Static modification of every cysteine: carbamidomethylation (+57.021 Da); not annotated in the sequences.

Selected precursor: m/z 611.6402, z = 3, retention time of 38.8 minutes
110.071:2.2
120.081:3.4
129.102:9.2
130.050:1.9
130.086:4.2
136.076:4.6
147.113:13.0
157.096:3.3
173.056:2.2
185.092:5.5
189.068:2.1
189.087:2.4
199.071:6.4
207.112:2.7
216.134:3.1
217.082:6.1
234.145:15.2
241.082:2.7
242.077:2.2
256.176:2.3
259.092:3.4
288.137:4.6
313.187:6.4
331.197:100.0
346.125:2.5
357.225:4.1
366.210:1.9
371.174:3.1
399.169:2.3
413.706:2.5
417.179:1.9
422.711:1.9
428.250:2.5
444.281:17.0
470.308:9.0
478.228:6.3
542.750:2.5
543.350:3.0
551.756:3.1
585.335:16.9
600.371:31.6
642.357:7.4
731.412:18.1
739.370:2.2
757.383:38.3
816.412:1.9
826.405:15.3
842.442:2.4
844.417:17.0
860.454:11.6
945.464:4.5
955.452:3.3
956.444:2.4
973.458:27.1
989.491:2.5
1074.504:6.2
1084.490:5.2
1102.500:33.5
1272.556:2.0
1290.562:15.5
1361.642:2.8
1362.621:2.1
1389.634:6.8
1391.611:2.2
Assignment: RVTLDGDSEEMGVIPSK, 0.99
Formula: C76H129N21O29S
Error: +0.1 ppm
Bond coverage: 15 of 16
Organism: Mus musculus
Measured neutral mass: 1831.899 Da
Assigned peaks: 147.113 (y1), 234.145 (y2), 331.197 (y3), 444.281 (y4), 543.350 (y5), 600.371 (y6), 731.412 (y7), 366.210 (y7(2+)), 860.454 (y8), 989.491 (y9), 256.176 (b2), 357.225 (b3), 470.308 (b4), 585.335 (b5), 642.357 (b6), 757.383 (b7), 844.417 (b8), 422.711 (b8(2+)), 973.458 (b9), 1102.500 (b10), 551.756 (b10(2+)), 1290.562 (b12), 1389.634 (b13), 129.102 (y1-H2O), 130.086 (y1-NH3), 216.134 (y2-H2O), 313.187 (y3-H2O), 157.096 (y3-H2O(2+)), 842.442 (y8-H2O), 120.081 (b2-NH3(2+)), 739.370 (b7-H2O), 826.405 (b8-H2O), 413.706 (b8-H2O(2+)), 955.452 (b9-H2O), 478.228 (b9-H2O(2+)), 1084.490 (b10-H2O), 542.750 (b10-H2O(2+)), 1272.556 (b12-H2O), 945.464 (a9), 1074.504 (a10), 1361.642 (a13), 173.056 (internal DG), 185.092 (internal PS), 189.068 (internal MG), 189.087 (internal SE-CO), 199.071 (internal SE-H2O), 217.082 (internal SE), 241.082 (internal EE-H2O), 259.092 (internal EE), 288.137 (internal MGV), 346.125 (internal SEE), 417.179 (internal EMGV)

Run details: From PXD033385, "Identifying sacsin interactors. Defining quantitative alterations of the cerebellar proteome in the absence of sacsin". Species in the dataset: Homo sapiens and Mus musculus. Conditions of this sample: strain: C57BL/6; material: cerebellum; genotype: wild type; extract: whole tissue lysate (8 M urea); method: Orbitrap Exploris 480. The protease here was trypsin. Fragmentation by HCD.